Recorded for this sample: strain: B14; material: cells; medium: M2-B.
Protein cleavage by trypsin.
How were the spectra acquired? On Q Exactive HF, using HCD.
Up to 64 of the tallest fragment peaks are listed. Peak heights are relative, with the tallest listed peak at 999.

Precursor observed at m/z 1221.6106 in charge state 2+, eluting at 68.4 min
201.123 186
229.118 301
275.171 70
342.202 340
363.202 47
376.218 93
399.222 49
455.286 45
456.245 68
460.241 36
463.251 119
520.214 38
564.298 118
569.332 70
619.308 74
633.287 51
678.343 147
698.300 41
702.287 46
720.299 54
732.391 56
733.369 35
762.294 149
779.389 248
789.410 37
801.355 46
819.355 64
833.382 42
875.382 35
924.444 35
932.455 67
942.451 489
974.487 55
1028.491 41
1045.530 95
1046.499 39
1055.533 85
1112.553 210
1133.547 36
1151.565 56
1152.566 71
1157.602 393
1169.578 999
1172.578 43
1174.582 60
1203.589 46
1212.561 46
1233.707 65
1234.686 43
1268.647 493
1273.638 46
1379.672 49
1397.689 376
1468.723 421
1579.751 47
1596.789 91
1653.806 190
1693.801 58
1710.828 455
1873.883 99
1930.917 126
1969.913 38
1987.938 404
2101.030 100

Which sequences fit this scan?
DLIIGGYGGQAEVGGIYTNTSTGAK (confidence 99%)

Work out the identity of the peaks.
1169.578 -> y12, 1268.647 -> y13, 942.451 -> y9, 1710.828 -> y18, 1468.723 -> y15, 1987.938 -> y21, 1397.689 -> y14, 342.202 -> b3, 229.118 -> b2, 779.389 -> y8, 1112.553 -> y11, 1653.806 -> y17, 201.123 -> a2, 678.343 -> y7, 1930.917 -> y20, 463.251 -> y5, 564.298 -> y6, 2101.030 -> y22, 1873.883 -> y19, 1045.530 -> b11, 376.218 -> y4, 1596.789 -> y16, 1055.533 -> y10, 1152.566 -> y12-H2O iso1, 275.171 -> y3, 569.332 -> b6, 1174.582 -> b12, 1693.801 -> y18-NH3, 732.391 -> b7, 1151.565 -> y12-H2O, 974.487 -> b10, 1379.672 -> y14-H2O, 1579.751 -> y16-NH3, 1273.638 -> b13, 455.286 -> b4, 1969.913 -> y21-H2O, 789.410 -> b8, 924.444 -> y9-H2O

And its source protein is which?
Putative lipoprotein (PBR_1848, D8DUU5), residues 123 to 147.

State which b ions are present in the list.
b2, b3, b4, b6, b7, b8, b10, b11, b12 and b13.